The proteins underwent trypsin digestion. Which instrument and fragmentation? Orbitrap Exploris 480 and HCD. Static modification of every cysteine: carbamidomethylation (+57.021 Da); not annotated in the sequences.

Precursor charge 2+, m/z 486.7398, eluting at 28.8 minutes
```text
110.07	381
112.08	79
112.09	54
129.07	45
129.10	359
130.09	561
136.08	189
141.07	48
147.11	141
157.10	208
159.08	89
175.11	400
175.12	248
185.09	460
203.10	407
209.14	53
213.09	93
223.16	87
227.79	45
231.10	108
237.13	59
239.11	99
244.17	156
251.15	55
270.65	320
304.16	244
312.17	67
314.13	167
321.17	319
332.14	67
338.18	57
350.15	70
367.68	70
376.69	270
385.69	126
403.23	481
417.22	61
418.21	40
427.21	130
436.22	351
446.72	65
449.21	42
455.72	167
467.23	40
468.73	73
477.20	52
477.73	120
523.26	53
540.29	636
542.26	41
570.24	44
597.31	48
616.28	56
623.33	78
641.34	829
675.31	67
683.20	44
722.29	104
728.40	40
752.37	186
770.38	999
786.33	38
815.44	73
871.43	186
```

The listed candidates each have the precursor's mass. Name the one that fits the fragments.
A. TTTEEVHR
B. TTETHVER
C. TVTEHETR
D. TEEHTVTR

It's B: TTETHVER. Matched b and y ion counts: 8 for A, 13 for B, 3 for C and 4 for D.

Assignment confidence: 99%
Identified fragments: 175.12 -> y1, 304.16 -> y2, 403.23 -> y3, 540.29 -> y4, 270.65 -> y4 2+, 641.34 -> y5, 321.17 -> y5 2+, 770.38 -> y6, 385.69 -> y6 2+, 871.43 -> y7, 436.22 -> y7 2+, 203.10 -> b2, 332.14 -> b3, 523.26 -> y4-NH3, 623.33 -> y5-H2O, 312.17 -> y5-H2O 2+, 752.37 -> y6-H2O, 376.69 -> y6-H2O 2+, 427.21 -> y7-H2O 2+, 185.09 -> b2-H2O, 314.13 -> b3-H2O, 175.11 -> a2, 477.73 -> precursor-H2O 2+, 209.14 -> internal HV-CO, 213.09 -> internal TE-H2O, 231.10 -> internal TE, 237.13 -> internal HV, 239.11 -> internal TH, 338.18 -> internal THV, 467.23 -> internal ETHV, 110.07 -> immonium H, 112.09 -> immonium R-NH3